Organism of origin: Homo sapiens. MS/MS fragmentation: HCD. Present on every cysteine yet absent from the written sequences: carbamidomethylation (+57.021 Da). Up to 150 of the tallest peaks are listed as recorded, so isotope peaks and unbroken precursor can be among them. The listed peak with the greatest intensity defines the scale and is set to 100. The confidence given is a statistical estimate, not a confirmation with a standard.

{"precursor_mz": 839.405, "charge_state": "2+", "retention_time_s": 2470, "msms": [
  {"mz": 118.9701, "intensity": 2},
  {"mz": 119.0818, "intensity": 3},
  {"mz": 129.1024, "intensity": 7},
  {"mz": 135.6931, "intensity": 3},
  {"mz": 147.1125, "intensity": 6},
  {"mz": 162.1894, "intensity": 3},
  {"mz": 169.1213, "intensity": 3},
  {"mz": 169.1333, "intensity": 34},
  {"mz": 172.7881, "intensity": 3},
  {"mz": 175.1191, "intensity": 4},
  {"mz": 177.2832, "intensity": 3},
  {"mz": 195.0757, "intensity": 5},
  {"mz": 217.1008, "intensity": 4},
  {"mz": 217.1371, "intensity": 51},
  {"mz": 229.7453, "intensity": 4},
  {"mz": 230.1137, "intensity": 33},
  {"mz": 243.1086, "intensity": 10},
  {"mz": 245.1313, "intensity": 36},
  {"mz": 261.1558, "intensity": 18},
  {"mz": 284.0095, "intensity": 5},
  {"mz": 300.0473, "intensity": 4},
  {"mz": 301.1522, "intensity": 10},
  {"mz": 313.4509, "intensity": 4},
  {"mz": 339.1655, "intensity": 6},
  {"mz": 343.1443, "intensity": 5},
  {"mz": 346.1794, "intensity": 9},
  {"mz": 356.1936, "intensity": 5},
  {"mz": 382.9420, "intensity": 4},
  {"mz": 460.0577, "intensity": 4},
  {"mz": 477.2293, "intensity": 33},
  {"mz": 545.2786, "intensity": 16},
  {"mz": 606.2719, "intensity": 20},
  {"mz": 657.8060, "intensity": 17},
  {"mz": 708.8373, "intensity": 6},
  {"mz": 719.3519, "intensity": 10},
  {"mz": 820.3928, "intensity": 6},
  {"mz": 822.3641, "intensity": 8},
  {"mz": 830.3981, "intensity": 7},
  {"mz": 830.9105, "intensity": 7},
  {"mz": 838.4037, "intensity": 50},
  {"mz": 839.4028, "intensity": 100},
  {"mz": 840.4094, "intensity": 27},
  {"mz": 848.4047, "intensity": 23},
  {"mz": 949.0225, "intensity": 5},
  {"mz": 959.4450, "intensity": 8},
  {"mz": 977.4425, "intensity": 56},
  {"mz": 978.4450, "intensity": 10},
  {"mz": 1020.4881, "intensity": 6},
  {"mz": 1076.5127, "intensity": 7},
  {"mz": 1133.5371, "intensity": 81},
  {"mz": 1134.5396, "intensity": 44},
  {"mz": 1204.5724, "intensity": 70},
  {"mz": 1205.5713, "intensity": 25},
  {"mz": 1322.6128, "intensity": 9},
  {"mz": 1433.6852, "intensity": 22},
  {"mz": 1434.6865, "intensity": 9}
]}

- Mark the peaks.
  - y1, 147.1125
- y2, 261.1558
- y4, 477.2293
- y5, 606.2719
- y6, 719.3519
- y7, 848.4047
- y8, 977.4425
- y9, 1076.5127
- y10, 1133.5371
- y11, 1204.5724
- y13, 1433.6852
- b2, 245.1313
- b3, 346.1794
- b5, 545.2786
- b8, 830.3981
- b9, 959.4450
- y1-18, 129.1024
- y12-18(2+), 657.8060
- y13-17(2+), 708.8373
- a2, 217.1371
- parent(2+), 839.4028
- TQ internal, 230.1137
- TQA internal, 301.1522
- QAGV internal, 356.1936
- y8 iso1, 978.4450
- y10 iso1, 1134.5396
- y11 iso1, 1205.5713
- y13 iso1, 1434.6865

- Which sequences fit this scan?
  1) LMTQAGVEELESENK (high)

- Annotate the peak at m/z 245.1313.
  m/z 245.1313 represents b2, namely the first 2 residues (LM), charge 1+.

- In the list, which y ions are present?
  y1, y2, y4, y5, y6, y7, y8, y9, y10, y11 and y13.